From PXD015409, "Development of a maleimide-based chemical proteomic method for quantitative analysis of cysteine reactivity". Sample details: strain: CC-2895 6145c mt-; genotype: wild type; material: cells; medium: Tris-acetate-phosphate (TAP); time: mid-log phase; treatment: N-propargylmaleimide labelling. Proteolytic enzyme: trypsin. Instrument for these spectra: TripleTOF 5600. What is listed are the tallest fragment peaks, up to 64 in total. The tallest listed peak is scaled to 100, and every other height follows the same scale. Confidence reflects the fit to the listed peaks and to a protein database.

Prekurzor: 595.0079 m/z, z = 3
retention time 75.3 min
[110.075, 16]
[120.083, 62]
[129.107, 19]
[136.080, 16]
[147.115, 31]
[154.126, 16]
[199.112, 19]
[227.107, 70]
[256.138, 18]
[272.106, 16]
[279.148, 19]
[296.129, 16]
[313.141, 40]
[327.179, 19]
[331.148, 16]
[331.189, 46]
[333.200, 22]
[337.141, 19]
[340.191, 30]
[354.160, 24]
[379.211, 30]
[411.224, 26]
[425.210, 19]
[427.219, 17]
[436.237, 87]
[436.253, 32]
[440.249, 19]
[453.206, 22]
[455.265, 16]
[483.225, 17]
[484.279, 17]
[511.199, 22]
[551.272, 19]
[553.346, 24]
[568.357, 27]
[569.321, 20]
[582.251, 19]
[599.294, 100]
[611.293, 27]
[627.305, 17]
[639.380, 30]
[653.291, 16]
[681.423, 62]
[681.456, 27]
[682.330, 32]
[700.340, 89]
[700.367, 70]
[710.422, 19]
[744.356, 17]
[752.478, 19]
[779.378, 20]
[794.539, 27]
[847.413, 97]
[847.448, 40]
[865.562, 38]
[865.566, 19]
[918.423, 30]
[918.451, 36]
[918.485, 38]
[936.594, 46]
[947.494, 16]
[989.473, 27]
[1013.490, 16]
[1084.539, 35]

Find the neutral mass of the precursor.
1782.002 Da, i.e. (m/z − 1.00728) × 3.

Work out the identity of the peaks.
m/z 379.211: y3+ +FGR
m/z 436.237: y4+ +G
m/z 599.294: y5+ +Y
m/z 700.340: y6+ +T
m/z 847.413: y7+ +F
m/z 918.451: y8+ +A
m/z 989.473: y9+ +A
m/z 681.423: b7+
m/z 865.562: b9+ +LA
m/z 936.594: b10+ +A
m/z 682.330: y6-H2O+
m/z 1084.539: y10-H2O+
m/z 440.249: int PTGAL
m/z 483.225: int AFTY
m/z 120.083: imm(F)

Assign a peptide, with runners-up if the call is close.
#1 ILKPTGALAAFTYGFGR [99%]

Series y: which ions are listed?
y3, y4, y5, y6, y7, y8 and y9.

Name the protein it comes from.
Methyltransferase type 11 domain-containing protein (CHLRE_03g156400v5, A0A2K3DW21), residues 219 to 235.

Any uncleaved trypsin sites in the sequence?
Missed sites: 0.